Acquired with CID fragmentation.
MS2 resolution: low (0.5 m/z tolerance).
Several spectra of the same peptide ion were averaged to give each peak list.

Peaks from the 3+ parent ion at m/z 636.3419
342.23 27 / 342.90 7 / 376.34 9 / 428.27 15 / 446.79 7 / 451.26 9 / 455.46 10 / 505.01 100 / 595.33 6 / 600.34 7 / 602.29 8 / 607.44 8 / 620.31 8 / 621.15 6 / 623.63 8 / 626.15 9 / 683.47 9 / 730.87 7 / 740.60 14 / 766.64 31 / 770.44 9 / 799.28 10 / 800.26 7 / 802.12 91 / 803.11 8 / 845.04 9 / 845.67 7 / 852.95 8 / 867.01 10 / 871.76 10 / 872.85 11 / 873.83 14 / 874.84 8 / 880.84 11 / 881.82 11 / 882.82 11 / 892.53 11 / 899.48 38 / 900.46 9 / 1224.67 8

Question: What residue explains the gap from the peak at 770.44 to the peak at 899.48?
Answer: They sit 129.04 apart, and that matches glutamate (E) (residue mass 129.04).

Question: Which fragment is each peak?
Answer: 342.23 (y6²⁺); 376.34 (b1); 428.27 (y4); 455.46 (y8²⁺); 505.01 (y9²⁺); 607.44 (b3); 683.47 (y6); 730.87 (y12²⁺); 740.60 (b10²⁺); 766.64 (y13²⁺); 770.44 (b4); 867.01 (b13²⁺); 892.53 (y8-NH3); 899.48 (b5); 900.46 (b5 iso1); 1224.67 (b8)

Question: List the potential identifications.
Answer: [+304.2054]-AAC[+57.0215]YEVPEVRPGVR, secure

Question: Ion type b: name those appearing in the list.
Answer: b1, b3, b4, b5, b8, b10 and b13.

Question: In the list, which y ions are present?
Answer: y4, y6, y8, y9, y12 and y13.